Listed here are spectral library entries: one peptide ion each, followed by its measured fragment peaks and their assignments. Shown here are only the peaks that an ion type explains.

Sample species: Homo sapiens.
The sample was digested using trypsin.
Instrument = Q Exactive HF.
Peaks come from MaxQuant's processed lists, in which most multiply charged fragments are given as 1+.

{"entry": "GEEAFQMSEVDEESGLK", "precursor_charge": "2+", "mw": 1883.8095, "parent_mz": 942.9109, "data": [
  {"mz": 187.071, "intensity": 100, "ion": "b2"},
  {"mz": 201.087, "intensity": 33, "ion": "int(EA)"},
  {"mz": 316.113, "intensity": 50, "ion": "b3"},
  {"mz": 387.147, "intensity": 45, "ion": "b4"},
  {"mz": 404.250, "intensity": 45, "ion": "y4"},
  {"mz": 533.288, "intensity": 33, "ion": "y5"},
  {"mz": 662.328, "intensity": 37, "ion": "y6"},
  {"mz": 777.361, "intensity": 35, "ion": "y7"},
  {"mz": 876.424, "intensity": 52, "ion": "y8"},
  {"mz": 1092.495, "intensity": 61, "ion": "y10"}
]}
Estimated probability: 99%

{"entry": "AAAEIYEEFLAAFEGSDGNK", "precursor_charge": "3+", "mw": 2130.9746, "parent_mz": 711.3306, "data": [
  {"mz": 147.113, "intensity": 10, "ion": "y1"},
  {"mz": 157.133, "intensity": 19, "ion": "int(LA-CO)"},
  {"mz": 173.092, "intensity": 7, "ion": "int(AE-CO)"},
  {"mz": 185.128, "intensity": 24, "ion": "int(LA)"},
  {"mz": 186.124, "intensity": 9, "ion": "a3"},
  {"mz": 191.118, "intensity": 14, "ion": "int(AF-CO)"},
  {"mz": 201.087, "intensity": 23, "ion": "int(AE)"},
  {"mz": 214.119, "intensity": 27, "ion": "b3"},
  {"mz": 219.113, "intensity": 8, "ion": "int(AF)"},
  {"mz": 244.131, "intensity": 6, "ion": "y2-NH3"},
  {"mz": 249.123, "intensity": 16, "ion": "int(EF-CO)"},
  {"mz": 261.157, "intensity": 12, "ion": "y2"},
  {"mz": 277.118, "intensity": 18, "ion": "int(EF)"},
  {"mz": 293.114, "intensity": 14, "ion": "int(YE)"},
  {"mz": 314.169, "intensity": 20, "ion": "int(AEI)"},
  {"mz": 318.177, "intensity": 39, "ion": "y3"},
  {"mz": 343.161, "intensity": 24, "ion": "b4"},
  {"mz": 385.205, "intensity": 9, "ion": "int(AAEI)"},
  {"mz": 422.155, "intensity": 12, "ion": "int(YEE)"},
  {"mz": 428.247, "intensity": 6, "ion": "a5"},
  {"mz": 433.204, "intensity": 16, "ion": "y4"},
  {"mz": 456.246, "intensity": 23, "ion": "b5"},
  {"mz": 520.238, "intensity": 12, "ion": "y5"},
  {"mz": 577.258, "intensity": 100, "ion": "y6"},
  {"mz": 688.283, "intensity": 20, "ion": "y7-H2O"},
  {"mz": 706.299, "intensity": 54, "ion": "y7"},
  {"mz": 748.344, "intensity": 10, "ion": "b7"},
  {"mz": 853.368, "intensity": 66, "ion": "y8"},
  {"mz": 877.386, "intensity": 20, "ion": "b8"},
  {"mz": 924.410, "intensity": 35, "ion": "y9"},
  {"mz": 995.443, "intensity": 54, "ion": "y10"},
  {"mz": 1024.465, "intensity": 21, "ion": "b9"}
]}
Estimated probability: 99%